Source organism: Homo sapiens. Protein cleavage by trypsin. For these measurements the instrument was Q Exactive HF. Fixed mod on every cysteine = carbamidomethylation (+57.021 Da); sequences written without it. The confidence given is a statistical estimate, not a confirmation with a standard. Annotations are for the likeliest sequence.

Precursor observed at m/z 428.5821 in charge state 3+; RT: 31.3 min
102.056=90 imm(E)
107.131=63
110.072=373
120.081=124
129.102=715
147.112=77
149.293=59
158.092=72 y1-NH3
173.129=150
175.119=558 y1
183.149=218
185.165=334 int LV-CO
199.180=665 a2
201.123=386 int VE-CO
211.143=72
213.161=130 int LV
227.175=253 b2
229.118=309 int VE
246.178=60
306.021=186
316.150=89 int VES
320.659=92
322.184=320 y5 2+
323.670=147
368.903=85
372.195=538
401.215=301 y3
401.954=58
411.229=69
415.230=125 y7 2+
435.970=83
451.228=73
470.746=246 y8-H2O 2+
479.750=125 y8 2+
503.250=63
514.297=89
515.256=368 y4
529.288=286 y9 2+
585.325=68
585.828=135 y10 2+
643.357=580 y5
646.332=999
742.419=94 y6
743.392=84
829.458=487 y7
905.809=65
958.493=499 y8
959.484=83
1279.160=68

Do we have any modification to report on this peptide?
Modifications to report: none.

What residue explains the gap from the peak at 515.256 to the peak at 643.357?
Gap: 128.101 | Match: lysine (K) | Residue mass: 128.095

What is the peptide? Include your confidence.
1. ILVESVKNPER, 99%

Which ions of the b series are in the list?
b2.

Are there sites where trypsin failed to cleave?
1 missed, following K7.

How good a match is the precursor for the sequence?
Since the calculated m/z is 428.5821, the error works out to 0.0 ppm.